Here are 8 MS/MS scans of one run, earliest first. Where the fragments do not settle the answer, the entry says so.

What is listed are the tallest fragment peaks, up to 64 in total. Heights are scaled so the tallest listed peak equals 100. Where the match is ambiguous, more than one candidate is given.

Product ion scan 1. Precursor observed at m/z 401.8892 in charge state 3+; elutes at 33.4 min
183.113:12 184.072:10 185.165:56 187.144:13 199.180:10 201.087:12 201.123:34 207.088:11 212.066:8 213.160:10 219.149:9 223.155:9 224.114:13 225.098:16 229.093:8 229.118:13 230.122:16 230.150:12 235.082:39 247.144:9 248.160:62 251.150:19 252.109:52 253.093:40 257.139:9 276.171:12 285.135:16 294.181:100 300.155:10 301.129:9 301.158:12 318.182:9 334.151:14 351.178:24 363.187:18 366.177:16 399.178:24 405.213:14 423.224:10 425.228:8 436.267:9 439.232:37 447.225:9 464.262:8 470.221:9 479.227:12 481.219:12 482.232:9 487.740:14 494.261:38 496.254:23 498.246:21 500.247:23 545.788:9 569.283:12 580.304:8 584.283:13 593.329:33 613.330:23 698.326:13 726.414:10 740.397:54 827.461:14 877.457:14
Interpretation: LVNHFVAEFK
Reliability: 99%
Alternatives: none
Formula: C58H86N14O14
Theoretical neutral mass: 1202.6448 Da
Precursor mass error: +0.8 ppm
Backbone bonds with an ion: 8 of 9
Precursor neutral mass: 1202.646 Da
Residues whose order the peaks leave open: F9-K10
Peak annotations:
183.113 12 n/a
184.072 10 n/a
185.165 56 a2
187.144 13 n/a
199.180 10 n/a
201.087 12 n/a
201.123 34 n/a
207.088 11 n/a
212.066 8 n/a
213.160 10 b2
219.149 9 n/a
223.155 9 n/a
224.114 13 n/a
225.098 16 n/a
229.093 8 n/a
229.118 13 n/a
230.122 16 n/a
230.150 12 n/a
235.082 39 n/a
247.144 9 n/a
248.160 62 n/a
251.150 19 n/a
252.109 52 n/a
253.093 40 n/a
257.139 9 n/a
276.171 12 y2-H2O
285.135 16 n/a
294.181 100 y2
300.155 10 internal VAE
301.129 9 n/a
301.158 12 n/a
318.182 9 internal FVA
334.151 14 n/a
351.178 24 internal VNH
363.187 18 n/a
366.177 16 n/a
399.178 24 internal NHF
405.213 14 y3-H2O
423.224 10 y3
425.228 8 n/a
436.267 9 a4
439.232 37 y7^2
447.225 9 b8-NH3^2
464.262 8 b4
470.221 9 n/a
479.227 12 n/a
481.219 12 n/a
482.232 9 n/a
487.740 14 y8-NH3^2
494.261 38 y4
496.254 23 y8^2
498.246 21 internal VNHF
500.247 23 n/a
545.788 9 y9^2
569.283 12 n/a
580.304 8 n/a
584.283 13 n/a
593.329 33 y5
613.330 23 n/a
698.326 13 n/a
726.414 10 n/a
740.397 54 y6
827.461 14 n/a
877.457 14 y7

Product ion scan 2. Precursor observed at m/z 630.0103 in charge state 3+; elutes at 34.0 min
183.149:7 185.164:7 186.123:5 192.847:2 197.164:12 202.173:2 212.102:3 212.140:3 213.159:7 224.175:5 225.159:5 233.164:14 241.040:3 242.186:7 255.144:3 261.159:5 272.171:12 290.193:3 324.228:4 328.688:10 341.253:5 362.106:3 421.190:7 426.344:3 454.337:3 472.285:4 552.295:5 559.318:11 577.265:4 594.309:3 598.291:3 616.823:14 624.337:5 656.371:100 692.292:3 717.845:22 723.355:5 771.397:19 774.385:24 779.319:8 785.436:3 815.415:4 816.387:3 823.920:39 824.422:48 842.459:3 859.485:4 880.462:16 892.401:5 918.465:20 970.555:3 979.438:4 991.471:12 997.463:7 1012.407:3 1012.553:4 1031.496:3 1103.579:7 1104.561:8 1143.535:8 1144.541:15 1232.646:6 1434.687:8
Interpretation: KIVISDEGKFDPSSIPR
Reliability: 99%
Alternatives: none
Formula: C84H138N22O27
Theoretical neutral mass: 1887.0102 Da
Precursor mass error: -0.6 ppm
Backbone bonds with an ion: 12 of 16
Precursor neutral mass: 1887.009 Da
Residues whose order the peaks leave open: S5-E7, S14-I15, P16-R17
Peak annotations:
183.149 7 n/a
185.164 7 internal IV-CO
186.123 5 internal GK
192.847 2 n/a
197.164 12 n/a
202.173 2 n/a
212.102 3 n/a
212.140 3 n/a
213.159 7 internal IV
224.175 5 b2-H2O
225.159 5 b2-NH3
233.164 14 n/a
241.040 3 n/a
242.186 7 b2
255.144 3 y2-NH3
261.159 5 n/a
272.171 12 y2
290.193 3 n/a
324.228 4 b3-NH3
328.688 10 y6^2
341.253 5 b3
362.106 3 n/a
421.190 7 n/a
426.344 3 a4
454.337 3 b4
472.285 4 y4
552.295 5 y10^2
559.318 11 y5
577.265 4 n/a
594.309 3 n/a
598.291 3 n/a
616.823 14 b11^2
624.337 5 prec-NH3^3
656.371 100 y6
692.292 3 n/a
717.845 22 y13^2
723.355 5 n/a
771.397 19 y7
774.385 24 y14^2
779.319 8 n/a
785.436 3 b7
815.415 4 n/a
816.387 3 n/a
823.920 39 y15^2
824.422 48 y15^2 iso1
842.459 3 b8
859.485 4 n/a
880.462 16 y16^2
892.401 5 n/a
918.465 20 y8
970.555 3 b9
979.438 4 n/a
991.471 12 n/a
997.463 7 n/a
1012.407 3 n/a
1012.553 4 n/a
1031.496 3 n/a
1103.579 7 y10
1104.561 8 n/a
1143.535 8 n/a
1144.541 15 n/a
1232.646 6 b11
1434.687 8 y13

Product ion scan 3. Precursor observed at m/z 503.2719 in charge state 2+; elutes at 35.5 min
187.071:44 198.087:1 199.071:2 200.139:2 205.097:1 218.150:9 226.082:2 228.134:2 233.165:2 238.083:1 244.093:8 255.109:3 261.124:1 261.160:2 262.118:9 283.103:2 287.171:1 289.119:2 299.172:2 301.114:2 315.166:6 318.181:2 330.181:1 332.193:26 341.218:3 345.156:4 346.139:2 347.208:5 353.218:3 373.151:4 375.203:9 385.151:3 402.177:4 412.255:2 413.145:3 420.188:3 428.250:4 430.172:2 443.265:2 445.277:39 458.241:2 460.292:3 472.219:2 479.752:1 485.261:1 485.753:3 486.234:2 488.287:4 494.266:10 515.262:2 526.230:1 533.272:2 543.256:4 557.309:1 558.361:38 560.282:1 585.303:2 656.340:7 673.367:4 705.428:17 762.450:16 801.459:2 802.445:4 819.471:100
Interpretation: GEGGFLLNAK
Reliability: 99%
Alternatives: none
Formula: C45H72N12O14
Theoretical neutral mass: 1004.5291 Da
Precursor mass error: +0.2 ppm
Backbone bonds with an ion: 7 of 9
Precursor neutral mass: 1004.529 Da
Residues whose order the peaks leave open: G1-E2, A9-K10
Peak annotations:
187.071 44 b2
198.087 1 n/a
199.071 2 n/a
200.139 2 y2-H2O
205.097 1 internal GF
218.150 9 y2
226.082 2 b3-H2O
228.134 2 internal LN
233.165 2 internal FL-CO
238.083 1 n/a
244.093 8 b3
255.109 3 n/a
261.124 1 n/a
261.160 2 internal FL
262.118 9 internal GGF
283.103 2 b4-H2O
287.171 1 n/a
289.119 2 n/a
299.172 2 internal LNA
301.114 2 b4
315.166 6 y3-NH3
318.181 2 internal GFL
330.181 1 n/a
332.193 26 y3
341.218 3 internal LLN
345.156 4 n/a
346.139 2 n/a
347.208 5 n/a
353.218 3 y6^2
373.151 4 n/a
375.203 9 internal GGFL
385.151 3 n/a
402.177 4 n/a
412.255 2 internal LLNA
413.145 3 n/a
420.188 3 n/a
428.250 4 y4-NH3
430.172 2 b5-H2O
443.265 2 n/a
445.277 39 y4
458.241 2 n/a
460.292 3 n/a
472.219 2 n/a
479.752 1 n/a
485.261 1 n/a
485.753 3 n/a
486.234 2 n/a
488.287 4 internal FLLN
494.266 10 prec-H2O^2
515.262 2 n/a
526.230 1 n/a
533.272 2 n/a
543.256 4 b6-H2O
557.309 1 n/a
558.361 38 y5
560.282 1 n/a
585.303 2 n/a
656.340 7 b7-H2O
673.367 4 n/a
705.428 17 y6
762.450 16 y7
801.459 2 n/a
802.445 4 y8-NH3
819.471 100 y8

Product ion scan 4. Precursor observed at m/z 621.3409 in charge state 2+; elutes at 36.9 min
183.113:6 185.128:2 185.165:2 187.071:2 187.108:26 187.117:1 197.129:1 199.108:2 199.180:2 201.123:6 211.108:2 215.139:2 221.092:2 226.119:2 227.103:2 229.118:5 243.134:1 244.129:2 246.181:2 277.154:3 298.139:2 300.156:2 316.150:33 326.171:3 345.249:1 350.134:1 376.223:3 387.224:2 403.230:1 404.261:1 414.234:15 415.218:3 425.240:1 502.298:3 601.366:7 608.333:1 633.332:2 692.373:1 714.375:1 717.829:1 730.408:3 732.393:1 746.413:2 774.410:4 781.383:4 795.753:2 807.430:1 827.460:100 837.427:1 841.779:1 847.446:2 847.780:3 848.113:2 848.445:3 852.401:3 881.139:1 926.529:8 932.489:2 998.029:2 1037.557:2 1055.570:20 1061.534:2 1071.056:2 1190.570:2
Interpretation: SVEVPEVVVER
Reliability: 99%
Alternatives: none
Formula: C54H92N14O19
Theoretical neutral mass: 1240.6663 Da
Precursor mass error: +0.7 ppm
Backbone bonds with an ion: 7 of 10
Precursor neutral mass: 1240.667 Da
Residues whose order the peaks leave open: S1-V2, V9-R11
Peak annotations:
183.113 6 n/a
185.128 2 n/a
185.165 2 n/a
187.071 2 n/a
187.108 26 b2
187.117 1 n/a
197.129 1 internal VP
199.108 2 internal PE-CO
199.180 2 n/a
201.123 6 internal VE-CO
211.108 2 internal VE-H2O
215.139 2 n/a
221.092 2 n/a
226.119 2 n/a
227.103 2 internal PE
229.118 5 internal VE
243.134 1 n/a
244.129 2 n/a
246.181 2 n/a
277.154 3 n/a
298.139 2 b3-H2O
300.156 2 n/a
316.150 33 b3
326.171 3 internal EVP
345.249 1 n/a
350.134 1 n/a
376.223 3 n/a
387.224 2 a4
403.230 1 y3
404.261 1 n/a
414.234 15 y7^2
415.218 3 b4
425.240 1 internal VEVP
502.298 3 y4
601.366 7 y5
608.333 1 n/a
633.332 2 n/a
692.373 1 n/a
714.375 1 n/a
717.829 1 n/a
730.408 3 y6
732.393 1 n/a
746.413 2 n/a
774.410 4 n/a
781.383 4 n/a
795.753 2 n/a
807.430 1 n/a
827.460 100 y7
837.427 1 n/a
841.779 1 n/a
847.446 2 n/a
847.780 3 n/a
848.113 2 n/a
848.445 3 n/a
852.401 3 n/a
881.139 1 n/a
926.529 8 y8
932.489 2 n/a
998.029 2 n/a
1037.557 2 y9-H2O
1055.570 20 y9
1061.534 2 n/a
1071.056 2 n/a
1190.570 2 n/a
Probable co-eluting peptide: LNDDVNEEWINDKTR (3+), giving y3 404.261, y5 633.332, y6 746.413, y7 932.489, y8 1061.534

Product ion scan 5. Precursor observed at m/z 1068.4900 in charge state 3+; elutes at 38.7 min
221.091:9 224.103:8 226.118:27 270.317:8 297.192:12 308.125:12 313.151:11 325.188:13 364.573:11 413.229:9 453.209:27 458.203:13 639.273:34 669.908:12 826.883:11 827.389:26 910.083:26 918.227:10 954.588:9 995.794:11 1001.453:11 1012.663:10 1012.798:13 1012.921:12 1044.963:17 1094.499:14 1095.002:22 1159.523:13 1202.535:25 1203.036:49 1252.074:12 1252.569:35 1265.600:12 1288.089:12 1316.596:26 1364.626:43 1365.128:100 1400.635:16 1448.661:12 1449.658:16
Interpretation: YGSPAPGAVSEVSYADSSQPVRFPDADYDR
Reliability: 90%
Alternatives: none
Formula: C140H203N37O50
Theoretical neutral mass: 3202.4480 Da
Precursor mass error: +0.1 ppm
Backbone bonds with an ion: 11 of 29
Precursor neutral mass: 3202.448 Da
Residues whose order the peaks leave open: Y1-G2, P4-A5, P6-A8, S10-E11, Y14-D16, S17-D25, A26-D27, Y28-R30
Peak annotations:
221.091 9 b2
224.103 8 n/a
226.118 27 internal APG
270.317 8 n/a
297.192 12 n/a
308.125 12 b3
313.151 11 internal SQP
325.188 13 internal QPV
364.573 11 n/a
413.229 9 n/a
453.209 27 y3
458.203 13 b5-H2O
639.273 34 y5
669.908 12 n/a
826.883 11 y14^2
827.389 26 n/a
910.083 26 n/a
918.227 10 n/a
954.588 9 n/a
995.794 11 n/a
1001.453 11 y17^2
1012.663 10 n/a
1012.798 13 n/a
1012.921 12 n/a
1044.963 17 y18^2
1094.499 14 y19^2
1095.002 22 b22-NH3^2
1159.523 13 n/a
1202.535 25 y21^2
1203.036 49 y21^2 iso1
1252.074 12 y22^2
1252.569 35 n/a
1265.600 12 n/a
1288.089 12 n/a
1316.596 26 n/a
1364.626 43 y25^2
1365.128 100 y25^2 iso1
1400.635 16 n/a
1448.661 12 y27^2
1449.658 16 n/a

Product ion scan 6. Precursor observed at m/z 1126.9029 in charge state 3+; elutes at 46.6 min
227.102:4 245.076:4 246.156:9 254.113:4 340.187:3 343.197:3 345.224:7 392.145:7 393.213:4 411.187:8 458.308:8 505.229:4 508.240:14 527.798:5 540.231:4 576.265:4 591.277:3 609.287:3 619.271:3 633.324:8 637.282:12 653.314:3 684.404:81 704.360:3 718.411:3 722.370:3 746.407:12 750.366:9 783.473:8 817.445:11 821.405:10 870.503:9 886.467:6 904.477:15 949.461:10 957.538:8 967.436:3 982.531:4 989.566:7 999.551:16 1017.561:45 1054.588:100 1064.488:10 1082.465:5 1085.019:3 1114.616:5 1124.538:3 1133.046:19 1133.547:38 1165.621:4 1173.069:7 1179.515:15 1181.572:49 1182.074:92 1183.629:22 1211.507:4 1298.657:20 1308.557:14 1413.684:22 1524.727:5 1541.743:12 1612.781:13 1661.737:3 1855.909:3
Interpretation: LKDEFIASLPPPTDELAQDDEPSSVPELVAR
Reliability: 99%
Alternatives: none
Formula: C149H236N36O53
Theoretical neutral mass: 3377.6878 Da
Precursor mass error: -0.3 ppm
Backbone bonds with an ion: 19 of 30
Precursor neutral mass: 3377.687 Da
Residues whose order the peaks leave open: L1-F5, P11-L16, P26-E27, A30-R31
Peak annotations:
227.102 4 internal EP
245.076 4 internal DE
246.156 9 y2
254.113 4 n/a
340.187 3 b3-NH3
343.197 3 n/a
345.224 7 y3
392.145 7 internal DEF
393.213 4 internal PPPT
411.187 8 internal PPTD
458.308 8 y4
505.229 4 internal DEFI
508.240 14 internal PPPTD
527.798 5 y10^2
540.231 4 internal PPTDE
576.265 4 n/a
591.277 3 n/a
609.287 3 n/a
619.271 3 n/a
633.324 8 b5
637.282 12 internal PPPTDE
653.314 3 internal PPTDEL
684.404 81 y6
704.360 3 n/a
718.411 3 a6
722.370 3 n/a
746.407 12 b6
750.366 9 n/a
783.473 8 y7
817.445 11 b7
821.405 10 n/a
870.503 9 y8
886.467 6 b8-H2O
904.477 15 b8
949.461 10 n/a
957.538 8 y9
967.436 3 n/a
982.531 4 n/a
989.566 7 a9
999.551 16 b9-H2O
1017.561 45 b9
1054.588 100 y10
1064.488 10 n/a
1082.465 5 n/a
1085.019 3 n/a
1114.616 5 b10
1124.538 3 y21-NH3^2
1133.046 19 y21^2
1133.547 38 y21^2 iso1
1165.621 4 y11-H2O
1173.069 7 y22-NH3^2
1179.515 15 n/a
1181.572 49 y22^2
1182.074 92 y22^2 iso1
1183.629 22 y11
1211.507 4 n/a
1298.657 20 y12
1308.557 14 n/a
1413.684 22 y13
1524.727 5 y14-NH3
1541.743 12 y14
1612.781 13 y15
1661.737 3 n/a
1855.909 3 n/a

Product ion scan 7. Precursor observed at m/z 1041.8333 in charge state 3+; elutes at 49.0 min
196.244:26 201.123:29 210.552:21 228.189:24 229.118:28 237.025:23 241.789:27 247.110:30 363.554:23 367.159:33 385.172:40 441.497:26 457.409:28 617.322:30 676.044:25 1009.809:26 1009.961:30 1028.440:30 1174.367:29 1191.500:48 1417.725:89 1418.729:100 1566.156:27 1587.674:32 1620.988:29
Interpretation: DISSIPKGDGSGNWEYPSPQQMYNALLR
Reliability: 60%
Alternatives: none
Precursor neutral mass: 3122.478 Da
Peak annotations:
196.244 26 n/a
201.123 29 a2
210.552 21 n/a
228.189 24 n/a
229.118 28 b2
237.025 23 n/a
241.789 27 n/a
247.110 30 n/a
363.554 23 n/a
367.159 33 n/a
385.172 40 b4-H2O
441.497 26 n/a
457.409 28 n/a
617.322 30 y10^2
676.044 25 n/a
1009.809 26 n/a
1009.961 30 n/a
1028.440 30 n/a
1174.367 29 n/a
1191.500 48 n/a
1417.725 89 y12
1418.729 100 y12 iso1
1566.156 27 n/a
1587.674 32 n/a
1620.988 29 n/a

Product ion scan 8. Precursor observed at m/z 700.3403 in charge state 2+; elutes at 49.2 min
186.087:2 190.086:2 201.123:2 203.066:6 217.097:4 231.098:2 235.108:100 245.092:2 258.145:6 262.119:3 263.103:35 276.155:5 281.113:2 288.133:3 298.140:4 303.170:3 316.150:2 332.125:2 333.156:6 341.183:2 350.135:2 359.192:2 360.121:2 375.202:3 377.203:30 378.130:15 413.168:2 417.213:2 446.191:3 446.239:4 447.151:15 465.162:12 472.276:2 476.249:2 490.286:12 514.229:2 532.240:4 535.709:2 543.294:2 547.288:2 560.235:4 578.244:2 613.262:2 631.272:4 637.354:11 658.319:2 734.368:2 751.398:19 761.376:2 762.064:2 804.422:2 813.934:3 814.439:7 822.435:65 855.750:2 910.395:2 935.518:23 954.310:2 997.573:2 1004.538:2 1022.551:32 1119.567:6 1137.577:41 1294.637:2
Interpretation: DFDSLANFITEK
Reliability: 99%
Alternatives: none
Formula: C63H94N14O22
Theoretical neutral mass: 1398.6667 Da
Precursor mass error: -0.5 ppm
Backbone bonds with an ion: 9 of 11
Precursor neutral mass: 1398.666 Da
Residues whose order the peaks leave open: D1-F2, E11-K12
Peak annotations:
186.087 2 internal AN
190.086 2 n/a
201.123 2 internal SL
203.066 6 internal DS
217.097 4 n/a
231.098 2 internal TE
235.108 100 a2
245.092 2 b2-H2O
258.145 6 y2-H2O
262.119 3 internal NF
263.103 35 b2
276.155 5 y2
281.113 2 n/a
288.133 3 n/a
298.140 4 internal DSL-H2O
303.170 3 n/a
316.150 2 internal DSL
332.125 2 n/a
333.156 6 internal ANF
341.183 2 n/a
350.135 2 a3
359.192 2 y3-H2O
360.121 2 b3-H2O
375.202 3 internal NFI
377.203 30 y3
378.130 15 b3
413.168 2 n/a
417.213 2 n/a
446.191 3 n/a
446.239 4 internal LANF
447.151 15 b4-H2O
465.162 12 b4
472.276 2 y4-H2O
476.249 2 internal NFIT
490.286 12 y4
514.229 2 n/a
532.240 4 n/a
535.709 2 n/a
543.294 2 n/a
547.288 2 n/a
560.235 4 b5-H2O
578.244 2 b5
613.262 2 n/a
631.272 4 b6-H2O
637.354 11 y5
658.319 2 n/a
734.368 2 y6-NH3
751.398 19 y6
761.376 2 n/a
762.064 2 n/a
804.422 2 y7-H2O
813.934 3 n/a
814.439 7 n/a
822.435 65 y7
855.750 2 n/a
910.395 2 b8
935.518 23 y8
954.310 2 n/a
997.573 2 n/a
1004.538 2 y9-H2O
1022.551 32 y9
1119.567 6 y10-H2O
1137.577 41 y10
1294.637 2 n/a

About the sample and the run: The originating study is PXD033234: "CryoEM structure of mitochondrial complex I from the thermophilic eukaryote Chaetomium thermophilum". The sample is from Thermochaetoides thermophila. Experimental condition: material: purified mitochondrial complex I. The proteins had been digested by trypsin. These are HCD spectra acquired on Orbitrap Fusion Lumos.